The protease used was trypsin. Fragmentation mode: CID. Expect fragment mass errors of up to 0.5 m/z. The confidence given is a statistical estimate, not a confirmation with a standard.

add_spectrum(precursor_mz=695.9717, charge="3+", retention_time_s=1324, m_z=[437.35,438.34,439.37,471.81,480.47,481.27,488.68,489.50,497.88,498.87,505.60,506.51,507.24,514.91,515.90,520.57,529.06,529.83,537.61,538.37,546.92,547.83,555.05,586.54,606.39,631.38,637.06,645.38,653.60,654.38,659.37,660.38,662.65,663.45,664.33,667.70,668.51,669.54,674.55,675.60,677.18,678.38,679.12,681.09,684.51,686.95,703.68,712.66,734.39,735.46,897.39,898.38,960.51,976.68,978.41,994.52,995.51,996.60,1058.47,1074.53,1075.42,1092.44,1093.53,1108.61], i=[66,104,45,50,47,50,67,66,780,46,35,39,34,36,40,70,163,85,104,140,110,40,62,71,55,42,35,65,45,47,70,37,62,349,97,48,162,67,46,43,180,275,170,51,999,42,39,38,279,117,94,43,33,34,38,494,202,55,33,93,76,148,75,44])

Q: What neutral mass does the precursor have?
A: 2084.893 Da, found by subtracting 1.00728 from the m/z and multiplying the difference by 3.

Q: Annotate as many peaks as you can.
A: 606.39 is y5, 663.45 is y6 +G, 734.39 is y7 +A, 897.39 is y8 +Y, 994.52 is y9 +P, 497.88 is y9²⁺, 1108.61 is y10 +N, 978.41 is b9, 1092.44 is b10 +N, 546.92 is b10²⁺, 677.18 is b12²⁺ +PY, 645.38 is y6-H2O, 1074.53 is b10-H2O, 664.33 is y6 M+1, 735.46 is y7 M+1, 898.38 is y8 M+1, 995.51 is y9 M+1, 1093.53 is b10 M+1

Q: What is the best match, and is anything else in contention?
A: EGDKDM[+15.9949]ANTNPYAGTQTEK [0.99]

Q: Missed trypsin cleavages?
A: The sequence shows 1: after K4.